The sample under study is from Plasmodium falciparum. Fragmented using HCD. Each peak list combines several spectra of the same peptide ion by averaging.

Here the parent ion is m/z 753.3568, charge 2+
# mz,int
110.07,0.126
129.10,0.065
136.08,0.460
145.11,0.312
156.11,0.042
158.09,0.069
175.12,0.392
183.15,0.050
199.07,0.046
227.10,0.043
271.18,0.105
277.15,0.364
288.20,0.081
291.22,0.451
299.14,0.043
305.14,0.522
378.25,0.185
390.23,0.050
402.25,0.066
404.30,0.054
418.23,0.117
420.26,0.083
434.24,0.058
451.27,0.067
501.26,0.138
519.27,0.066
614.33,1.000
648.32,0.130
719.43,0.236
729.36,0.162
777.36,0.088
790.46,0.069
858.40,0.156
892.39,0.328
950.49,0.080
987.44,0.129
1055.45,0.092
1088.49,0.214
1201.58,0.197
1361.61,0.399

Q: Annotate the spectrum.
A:
- y1+ +R, 175.12
- y2+ +I, 288.20
- y3+ +Y, 451.27
- y4+ +Y, 614.33
- y5+ +D, 729.36
- y6+ +E, 858.40
- y7+ +E, 987.44
- y8+ +T, 1088.49
- y9+ +L, 1201.58
- b1+ +[+144.1021]-C[+57.0215], 305.14
- b2+ +L, 418.23
- b3+ +T, 519.27
- b4+ +E, 648.32
- b5+ +E, 777.36
- b6+ +D, 892.39
- b7+ +Y, 1055.45
- y1-NH3+, 158.09
- y2-NH3+, 271.18
- y3-NH3+, 434.24
- b3-H2O+, 501.26
- a1+, 277.15
- a2+, 390.23
- immonium Y, 136.08
- intact tag, 145.11

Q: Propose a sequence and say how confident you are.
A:
1. [+144.1021]-C[+57.0215]LTEEDYYIR (99%)